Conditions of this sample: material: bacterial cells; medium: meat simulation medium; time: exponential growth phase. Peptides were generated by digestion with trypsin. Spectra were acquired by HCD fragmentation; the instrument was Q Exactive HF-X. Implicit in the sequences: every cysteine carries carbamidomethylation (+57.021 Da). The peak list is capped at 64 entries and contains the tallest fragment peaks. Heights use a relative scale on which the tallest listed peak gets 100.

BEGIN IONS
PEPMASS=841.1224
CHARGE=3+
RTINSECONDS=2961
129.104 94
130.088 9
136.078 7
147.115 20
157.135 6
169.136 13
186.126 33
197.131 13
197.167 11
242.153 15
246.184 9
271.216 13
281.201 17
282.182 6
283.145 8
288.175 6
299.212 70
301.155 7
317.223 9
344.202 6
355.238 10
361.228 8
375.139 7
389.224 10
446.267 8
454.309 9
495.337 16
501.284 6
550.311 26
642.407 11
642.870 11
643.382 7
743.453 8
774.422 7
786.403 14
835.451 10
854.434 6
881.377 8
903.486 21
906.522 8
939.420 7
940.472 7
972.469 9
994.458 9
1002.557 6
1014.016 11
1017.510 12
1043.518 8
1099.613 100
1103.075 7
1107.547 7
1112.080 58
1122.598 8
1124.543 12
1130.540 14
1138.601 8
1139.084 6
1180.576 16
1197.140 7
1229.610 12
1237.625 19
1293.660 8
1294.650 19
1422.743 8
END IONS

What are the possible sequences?
KGIPVFTYSEDGKPVTNLEEAVK
Confidence in the match: 0.99
Alternative assignments: -

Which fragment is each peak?
147.12 (y1); 246.18 (y2); 317.22 (y3); 446.27 (y4); 903.49 (y8); 1002.56 (y9); 1099.61 (y10); 550.31 (y10 2+); 642.87 (y12 2+); 940.47 (y17 2+); 1014.02 (y18 2+); 1112.08 (y20 2+); 1197.14 (y22 2+); 186.13 (b2); 299.21 (b3); 495.34 (b5); 642.41 (b6); 743.45 (b7); 906.52 (b8); 1122.60 (b10); 1237.63 (b11); 1294.65 (b12); 1422.74 (b13); 1103.08 (b20 2+); 1138.60 (b21 2+); 129.10 (y1-H2O); 130.09 (y1-NH3); 281.20 (b3-H2O); 282.18 (b3-NH3); 271.22 (a3); 835.45 (p-NH3 3+); 169.14 (int. PV-CO); 197.13 (int. PV); 301.16 (int. DGK); 344.20 (int. PVF); 136.08 (immonium Y)

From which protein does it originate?
ABC transporter permease subunit (RAK27_10385, A0AAW9JQU6, Carnobacterium maltaromaticum), residues 65 to 87.